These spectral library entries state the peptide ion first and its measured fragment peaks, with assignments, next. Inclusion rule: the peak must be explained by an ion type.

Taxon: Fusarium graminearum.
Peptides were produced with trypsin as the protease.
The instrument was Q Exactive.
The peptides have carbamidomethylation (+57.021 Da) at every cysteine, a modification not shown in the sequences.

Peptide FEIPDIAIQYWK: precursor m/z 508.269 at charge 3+
(120.081,40) = Imm-F
(129.103,9) = y1-H2O
(130.087,14) = y1-NH3
(136.076,13) = Imm-Y
(147.113,24) = y1
(157.134,18) = IA-CO internal
(159.092,29) = Imm-W
(185.093,8) = PD-CO internal
(185.129,9) = IA internal
(201.124,4) = DI-CO internal
(213.088,51) = PD internal
(229.119,2) = DI internal
(242.150,23) = IQ internal
(249.124,27) = a2
(264.135,8) = QY-CO internal
(277.119,100) = b2
(292.130,9) = QY internal
(313.188,13) = AIQ internal
(315.181,3) = y2-H2O
(316.166,7) = y2-NH3
(322.154,9) = YW-CO internal
(326.172,43) = IPD internal
(333.193,43) = y2
(350.151,9) = YW internal
(390.203,27) = b3
(397.209,13) = PDIA internal
(405.214,11) = IQY internal
(476.249,3) = AIQY internal
(478.210,9) = QYW internal
(487.256,2) = b4
(496.257,29) = y3
(510.290,2) = PDIAI internal
(574.287,2) = a5
(584.273,3) = b5-H2O
(591.290,2) = IQYW internal
(602.283,26) = b5
(606.304,14) = y4-H2O
(607.292,32) = y4-NH3
(624.315,26) = y4
(715.367,6) = b6
(737.399,27) = y5
(786.405,4) = b7
(808.438,20) = y6
Confidence in the match: 99%

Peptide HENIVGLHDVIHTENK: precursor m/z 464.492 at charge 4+
(129.103,37) = y1-H2O
(130.087,14) = y1-NH3
(147.113,16) = y1
(203.103,7) = TE-CO internal
(226.082,7) = EN-H2O internal
(231.098,10) = TE internal
(239.115,22) = a2
(244.094,12) = EN internal
(244.130,13) = y2-NH3
(249.098,9) = b2-H2O
(251.151,12) = LH internal
(253.094,36) = HD internal
(261.156,40) = y2
(267.109,49) = b2
(308.172,16) = GLH internal
(314.657,7) = y5++
(352.160,11) = HDV internal
(363.142,70) = b3-H2O
(364.854,10) = y9+++
(366.178,6) = LHD internal
(372.189,10) = y3-H2O
(381.153,80) = b3
(390.199,12) = y3
(423.201,16) = GLHD internal
(450.737,11) = b8++
(455.574,9) = b12+++
(466.243,51) = a4
(476.226,5) = b4-H2O
(478.246,6) = y8++
(482.197,5) = HTEN internal
(491.247,35) = y4
(494.235,100) = b4
(508.253,70) = b9++
(537.772,11) = y9-H2O++
(546.777,44) = y9++
(557.788,29) = b10++
(593.305,8) = b5
(610.296,18) = y5-H2O
(614.325,12) = b11++
(622.333,6) = a6
(622.826,10) = y11-H2O++
(628.309,25) = y5
(631.830,16) = y11++
(650.333,32) = b6
(681.365,8) = y12++
(735.417,9) = a7
(741.390,14) = y6
(763.414,16) = b7
(840.461,12) = y7
(937.474,10) = y8-H2O
(955.484,26) = y8
Confidence in the match: 99%

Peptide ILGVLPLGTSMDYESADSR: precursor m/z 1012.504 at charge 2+
(157.097,2) = GV internal
(171.113,1) = LG internal
(175.119,2) = y1
(183.150,8) = LP-CO internal
(199.181,15) = a2
(211.144,6) = LP internal
(213.161,1) = VL internal
(227.176,18) = b2
(262.152,32) = y2
(268.166,4) = PLG internal
(270.182,27) = LGV internal
(284.198,30) = b3
(355.271,36) = a4
(369.214,3) = PLGT internal
(381.251,3) = LPLG internal
(383.266,35) = b4
(448.215,2) = y4
(468.354,7) = a5
(496.351,4) = b5
(535.251,7) = y5
(664.294,3) = y6
(755.826,4) = y14-H2O++
(764.835,18) = y14++
(821.374,5) = y15++
(827.355,21) = y7
(942.379,7) = y8
(1073.414,6) = y9
(1160.456,9) = y10
(1261.511,8) = y11
(1300.504,2) = y12-H2O
(1318.529,26) = y12
(1342.718,3) = b13-H2O
(1431.602,7) = y13
(1510.657,10) = y14-H2O
(1528.663,100) = y14
(1641.757,14) = y15
(1797.817,4) = y17
Confidence in the match: 99%

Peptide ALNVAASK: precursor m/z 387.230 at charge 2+
(72.082,16) = Imm-V
(84.082,7) = Imm-K-NH3
(86.097,79) = Imm-L/I
(87.056,10) = Imm-N
(101.109,1) = Imm-K
(129.103,11) = y1-H2O
(130.087,6) = y1-NH3
(141.066,2) = AS-H2O internal
(143.118,1) = VA-CO internal
(147.113,12) = y1
(157.134,100) = a2
(159.077,1) = AS internal
(171.113,2) = VA internal
(185.129,23) = b2
(186.124,12) = NV-CO internal
(214.119,16) = NV internal
(216.135,4) = y2-H2O
(228.135,5) = LN internal
(230.114,1) = AAS internal
(234.145,15) = y2
(285.156,13) = NVA internal
(287.172,2) = y3-H2O
(299.172,6) = b3
(305.182,14) = y3
(356.193,5) = NVAA internal
(358.210,1) = y4-H2O
(376.220,25) = y4
(475.289,10) = y5
(572.304,4) = y6-NH3
(589.332,22) = y6
(702.421,1) = y7
Confidence in the match: 99%

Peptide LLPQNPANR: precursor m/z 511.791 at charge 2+
(84.045,6) = Imm-Q-NH3
(86.097,100) = Imm-L/I
(87.056,4) = Imm-N
(101.072,6) = Imm-Q
(112.087,3) = Imm-R-NH3
(158.093,3) = y1-NH3
(175.120,16) = y1
(198.124,14) = PQ-CO internal
(199.181,59) = a2
(226.119,54) = PQ internal
(227.176,11) = b2
(229.131,3) = y4++
(243.109,3) = QN internal
(272.135,2) = y2-NH3
(289.162,2) = y2
(340.162,20) = PQN internal
(350.181,4) = y6++
(360.198,3) = y3
(390.194,28) = y7-NH3++
(398.708,100) = y7++
(440.226,7) = y4-NH3
(455.249,2) = y8++
(457.253,53) = y4
(554.270,7) = y5-NH3
(571.296,71) = y5
(682.330,11) = y6-NH3
(699.355,30) = y6
(779.387,4) = y7-NH3
(796.408,86) = y7
Confidence in the match: 99%

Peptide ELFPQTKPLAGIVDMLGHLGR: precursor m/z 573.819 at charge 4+
(175.119,13) = y1
(183.150,12) = PL-CO internal
(185.131,3) = LA internal
(187.109,5) = VD-CO internal
(198.123,4) = PQ-CO internal
(211.145,10) = PL internal
(215.105,4) = VD internal
(215.140,69) = a2
(225.123,15) = b2-H2O
(226.119,34) = PQ internal
(232.141,17) = y2
(241.647,11) = y4++
(242.149,15) = LAG internal
(243.135,37) = b2
(251.149,4) = HL internal
(270.156,8) = y5++
(282.182,11) = PLA internal
(326.699,7) = y6++
(327.166,17) = PQT internal
(339.203,5) = PLAG internal
(345.226,22) = y3
(392.220,13) = y7++
(449.733,16) = y8++
(452.286,7) = PLAGI internal
(455.263,15) = PQTK internal
(476.518,7) = y18++++
(482.286,16) = y4
(499.268,24) = y9++
(539.306,100) = y5
(555.811,5) = y10++
(619.839,8) = y12++
(635.021,10) = y18+++
(635.362,16) = y6-NH3
(652.390,47) = y6
(665.402,7) = PQTKPL internal
(724.908,16) = y14++
(725.407,19) = y14++ isotope
(783.433,39) = y7
(898.458,77) = y8
(997.526,45) = y9
(1167.636,10) = y11
Confidence in the match: 99%